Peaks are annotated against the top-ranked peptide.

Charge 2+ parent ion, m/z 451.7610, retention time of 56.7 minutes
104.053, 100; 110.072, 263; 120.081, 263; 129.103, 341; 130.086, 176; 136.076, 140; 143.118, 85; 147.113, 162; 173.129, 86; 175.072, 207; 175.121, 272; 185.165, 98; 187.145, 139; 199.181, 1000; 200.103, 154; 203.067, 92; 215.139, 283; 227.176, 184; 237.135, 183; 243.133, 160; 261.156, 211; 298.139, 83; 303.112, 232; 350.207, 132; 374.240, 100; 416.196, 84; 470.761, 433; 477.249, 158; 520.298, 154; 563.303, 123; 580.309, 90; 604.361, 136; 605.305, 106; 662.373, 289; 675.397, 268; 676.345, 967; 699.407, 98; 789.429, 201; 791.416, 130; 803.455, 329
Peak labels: [(147.113, "y1 +K"), (261.156, "y2 +N"), (374.240, "y3 +L"), (477.249, "y4 +C"), (605.305, "y5 +Q"), (676.345, "y6 +A"), (789.429, "y7 +I"), (227.176, "b2 +II"), (129.103, "y1-H2O"), (130.086, "y1-NH3"), (199.181, "a2"), (303.112, "int(AQC)"), (416.196, "int(IAQC)")]
Suggested sequence: IIAQCLNK (confidence 99%)
Molecular formula: C39H71N11O11S
Calculated mass: 901.5055 Da
Bond coverage: 7 of 7
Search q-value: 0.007
Protein: NADH dehydrogenase [ubiquinone] iron-sulfur protein 2, mitochondrial (NDUFS2, O75306)
Protein's organism: Homo sapiens
Order not fixed by the main ion series: none

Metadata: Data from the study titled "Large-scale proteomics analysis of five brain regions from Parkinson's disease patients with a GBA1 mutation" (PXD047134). Sample species: Homo sapiens. The sample: material: brain tissue; clinical group: idiopathic Parkinson's disease. Protein digestion was performed with trypsin. The instrument in this experiment was Q Exactive HF; ions were fragmented by HCD.